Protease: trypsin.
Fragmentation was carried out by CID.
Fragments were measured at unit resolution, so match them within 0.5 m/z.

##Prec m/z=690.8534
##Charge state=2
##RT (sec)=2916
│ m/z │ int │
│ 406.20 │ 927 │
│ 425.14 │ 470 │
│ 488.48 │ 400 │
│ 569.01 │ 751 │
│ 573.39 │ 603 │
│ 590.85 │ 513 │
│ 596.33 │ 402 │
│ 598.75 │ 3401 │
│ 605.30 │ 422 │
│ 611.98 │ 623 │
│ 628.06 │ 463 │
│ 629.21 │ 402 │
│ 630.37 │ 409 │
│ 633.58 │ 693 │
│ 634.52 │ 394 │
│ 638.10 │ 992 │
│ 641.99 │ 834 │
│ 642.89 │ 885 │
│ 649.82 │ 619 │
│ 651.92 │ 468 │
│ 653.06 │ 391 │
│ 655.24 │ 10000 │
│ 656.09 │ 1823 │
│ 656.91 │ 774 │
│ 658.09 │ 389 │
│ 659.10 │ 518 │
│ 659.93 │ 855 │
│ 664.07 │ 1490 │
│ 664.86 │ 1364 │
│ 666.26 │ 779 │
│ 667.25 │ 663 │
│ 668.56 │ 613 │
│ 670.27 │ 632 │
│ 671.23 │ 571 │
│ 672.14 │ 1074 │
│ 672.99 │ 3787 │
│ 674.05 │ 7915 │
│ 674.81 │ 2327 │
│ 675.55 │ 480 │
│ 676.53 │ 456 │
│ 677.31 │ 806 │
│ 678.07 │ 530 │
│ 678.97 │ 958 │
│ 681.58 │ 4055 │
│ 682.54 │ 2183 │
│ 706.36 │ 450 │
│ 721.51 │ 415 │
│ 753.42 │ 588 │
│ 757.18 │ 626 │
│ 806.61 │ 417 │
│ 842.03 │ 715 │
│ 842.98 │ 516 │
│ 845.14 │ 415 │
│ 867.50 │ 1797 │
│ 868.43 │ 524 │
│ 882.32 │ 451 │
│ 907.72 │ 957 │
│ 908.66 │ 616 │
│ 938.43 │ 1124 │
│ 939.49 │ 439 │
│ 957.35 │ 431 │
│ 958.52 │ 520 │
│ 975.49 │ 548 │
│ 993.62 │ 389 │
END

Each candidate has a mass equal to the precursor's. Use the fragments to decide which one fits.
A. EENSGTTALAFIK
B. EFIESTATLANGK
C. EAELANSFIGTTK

(C)

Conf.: almost certain
Peak labels: [(406.20, "y4+"), (425.14, "b4-H2O+"), (666.26, "y6+"), (681.58, "precursor-H2O++"), (753.42, "y7+"), (867.50, "y8+"), (868.43, "y8+ 13C"), (938.43, "y9+"), (939.49, "y9+ 13C"), (957.35, "b9-H2O+"), (975.49, "b9+")]